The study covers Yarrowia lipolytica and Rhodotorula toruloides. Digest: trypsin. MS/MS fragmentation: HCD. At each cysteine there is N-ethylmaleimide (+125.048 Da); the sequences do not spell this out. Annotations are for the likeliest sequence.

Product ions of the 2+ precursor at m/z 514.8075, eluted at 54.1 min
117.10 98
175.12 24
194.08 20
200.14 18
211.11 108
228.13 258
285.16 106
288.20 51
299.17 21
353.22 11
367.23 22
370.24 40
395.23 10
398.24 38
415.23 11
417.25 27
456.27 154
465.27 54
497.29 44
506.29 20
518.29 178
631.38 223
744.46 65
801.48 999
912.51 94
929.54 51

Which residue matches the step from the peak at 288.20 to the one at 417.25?
The step is 129.05; glutamate (E) has residue mass 129.04 and matches it.

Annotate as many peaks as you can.
175.12 (y1+); 200.14 (a2+); 211.11 (b2-NH3+); 228.13 (b2+); 285.16 (b3+); 288.20 (y2+); 299.17 (internal-QGL); 370.24 (a4+); 398.24 (b4+); 417.25 (y3+); 456.27 (y8-H2O++); 465.27 (y8++); 506.29 (prec-NH3++); 518.29 (y4+); 631.38 (y5+); 744.46 (y6+); 801.48 (y7+); 912.51 (y8-NH3+); 929.54 (y8+)

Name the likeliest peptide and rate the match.
VQGLITELR, 99%

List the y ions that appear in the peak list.
y1, y2, y3, y4, y5, y6, y7 and y8.

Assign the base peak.
m/z 801.48 is assigned as y7+, that is, the last 7 residues (GLITELR), charge 1+.

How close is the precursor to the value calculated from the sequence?
Theoretical m/z 514.8086; mass error -2.1 ppm.